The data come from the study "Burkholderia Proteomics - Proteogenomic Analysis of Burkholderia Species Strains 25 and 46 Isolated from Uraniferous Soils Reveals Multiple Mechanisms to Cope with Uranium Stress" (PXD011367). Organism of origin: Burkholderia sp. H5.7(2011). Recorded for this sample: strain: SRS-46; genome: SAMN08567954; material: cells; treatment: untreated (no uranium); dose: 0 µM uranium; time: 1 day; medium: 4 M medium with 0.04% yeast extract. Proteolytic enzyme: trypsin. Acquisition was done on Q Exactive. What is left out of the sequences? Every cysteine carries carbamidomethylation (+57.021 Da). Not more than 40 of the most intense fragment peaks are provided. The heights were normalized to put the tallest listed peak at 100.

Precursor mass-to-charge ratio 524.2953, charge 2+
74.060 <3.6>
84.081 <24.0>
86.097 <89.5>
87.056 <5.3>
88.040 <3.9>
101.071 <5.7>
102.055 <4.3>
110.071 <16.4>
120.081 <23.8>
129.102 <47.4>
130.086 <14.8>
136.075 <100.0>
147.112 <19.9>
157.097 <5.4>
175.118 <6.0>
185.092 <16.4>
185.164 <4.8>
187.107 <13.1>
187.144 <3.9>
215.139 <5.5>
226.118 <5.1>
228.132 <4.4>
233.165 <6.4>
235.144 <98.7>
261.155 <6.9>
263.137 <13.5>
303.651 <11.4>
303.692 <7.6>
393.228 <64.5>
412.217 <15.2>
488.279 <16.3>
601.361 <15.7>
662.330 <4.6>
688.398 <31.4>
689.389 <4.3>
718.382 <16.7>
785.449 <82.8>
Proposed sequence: VYPSINLNK
Confidence: 99%
Runners-up: none found
Monoisotopic mass: 1046.5760 Da
Share of listed intensity explained: 82%
Bond coverage: 6 of 8
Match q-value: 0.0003
Neutral mass: 1046.576 Da
Residues the ladder does not order: V1-Y2, N6-L7
Interpreted peaks: 136.075 Imm-Y; 235.144 a2; 86.097 Imm-L/I; 785.449 y7; 393.228 y7²⁺; 129.102 y1-H2O; 688.398 y6; 84.081 Imm-K-NH3; 147.112 y1; 185.092 int. PS; 488.279 y4; 601.361 y5; 412.217 int. PSIN; 130.086 y1-NH3; 263.137 b2; 261.155 y2; 157.097 int. PS-CO; 87.056 Imm-N; 228.132 int. IN